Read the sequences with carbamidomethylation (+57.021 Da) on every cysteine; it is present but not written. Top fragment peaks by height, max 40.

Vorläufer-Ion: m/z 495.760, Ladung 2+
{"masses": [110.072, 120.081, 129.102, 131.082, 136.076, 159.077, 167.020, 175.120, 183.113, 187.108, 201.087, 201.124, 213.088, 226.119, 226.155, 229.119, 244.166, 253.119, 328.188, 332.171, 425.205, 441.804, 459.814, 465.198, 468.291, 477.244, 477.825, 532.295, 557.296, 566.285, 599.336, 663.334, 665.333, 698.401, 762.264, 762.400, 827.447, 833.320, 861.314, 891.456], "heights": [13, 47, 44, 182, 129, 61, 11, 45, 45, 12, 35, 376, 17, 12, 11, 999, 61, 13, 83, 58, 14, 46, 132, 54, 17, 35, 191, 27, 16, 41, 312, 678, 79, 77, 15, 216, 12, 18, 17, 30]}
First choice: VEVPMM(+15.99)LR
Conf.: low, 55%
Other candidates: VEVPM(+15.99)MLR (low, 40%)
Same sequence; the site is what is uncertain.
Labelled peaks, assuming the first: 175.120 is y1, 201.124 is a2, 229.119 is b2, 328.188 is b3, 332.171 is y5 2+, 566.285 is y4, 599.336 is y5-CH4SO, 663.334 is y5, 698.401 is y6-CH4SO, 762.400 is y6, 827.447 is y7-CH4SO

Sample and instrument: Species: Homo sapiens. The peptides result from digestion with trypsin. MS2 fragmentation method: HCD.